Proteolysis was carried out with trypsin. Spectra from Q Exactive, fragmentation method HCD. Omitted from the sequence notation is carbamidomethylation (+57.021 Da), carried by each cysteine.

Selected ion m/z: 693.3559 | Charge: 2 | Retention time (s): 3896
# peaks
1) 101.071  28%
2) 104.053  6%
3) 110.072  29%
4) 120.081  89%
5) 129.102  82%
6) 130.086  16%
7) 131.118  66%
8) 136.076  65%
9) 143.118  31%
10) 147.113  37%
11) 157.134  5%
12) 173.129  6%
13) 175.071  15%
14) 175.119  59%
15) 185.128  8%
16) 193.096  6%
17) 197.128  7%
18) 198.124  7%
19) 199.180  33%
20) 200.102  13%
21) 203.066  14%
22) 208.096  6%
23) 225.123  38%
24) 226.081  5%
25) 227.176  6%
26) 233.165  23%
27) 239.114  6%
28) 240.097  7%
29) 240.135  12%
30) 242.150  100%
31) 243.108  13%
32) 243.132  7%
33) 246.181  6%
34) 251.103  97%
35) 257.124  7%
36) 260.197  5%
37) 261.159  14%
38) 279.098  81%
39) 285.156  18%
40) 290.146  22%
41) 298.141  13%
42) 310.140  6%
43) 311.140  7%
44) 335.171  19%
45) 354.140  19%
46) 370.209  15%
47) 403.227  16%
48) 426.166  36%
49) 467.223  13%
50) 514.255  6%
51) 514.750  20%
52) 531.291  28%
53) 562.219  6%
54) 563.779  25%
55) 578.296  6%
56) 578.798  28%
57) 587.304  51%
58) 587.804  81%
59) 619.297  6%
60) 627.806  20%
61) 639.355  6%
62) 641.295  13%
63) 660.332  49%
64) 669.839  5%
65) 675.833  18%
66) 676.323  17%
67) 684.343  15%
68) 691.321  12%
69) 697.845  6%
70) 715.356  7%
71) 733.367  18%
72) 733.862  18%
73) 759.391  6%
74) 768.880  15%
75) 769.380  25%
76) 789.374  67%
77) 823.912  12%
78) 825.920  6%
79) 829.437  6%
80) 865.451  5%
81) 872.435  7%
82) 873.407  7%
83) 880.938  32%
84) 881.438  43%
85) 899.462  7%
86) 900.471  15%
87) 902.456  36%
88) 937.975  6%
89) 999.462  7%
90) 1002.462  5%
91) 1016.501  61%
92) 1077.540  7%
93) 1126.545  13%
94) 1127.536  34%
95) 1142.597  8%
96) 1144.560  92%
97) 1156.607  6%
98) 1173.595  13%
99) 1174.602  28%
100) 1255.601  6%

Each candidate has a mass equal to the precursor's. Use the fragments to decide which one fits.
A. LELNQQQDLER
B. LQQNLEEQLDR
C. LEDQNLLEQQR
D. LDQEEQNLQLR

The answer is B, LQQNLEEQLDR. The matched b and y ions number 3 for A, 11 for B, 2 for C and 1 for D.

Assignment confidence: secure, 99%
Annotation:
175.119,y1
290.146,y2
403.227,y3
531.291,y4
660.332,y5
789.374,y6
902.456,y7
1016.501,y8
1144.560,y9
242.150,b2
370.209,b3
1126.545,y9-H2O
1127.536,y9-NH3
563.779,y9-H2O++
1255.601,y10-NH3
627.806,y10-H2O++
225.123,b2-NH3
467.223,b4-NH3
684.343,precursor-H2O++
101.071,Imm-Q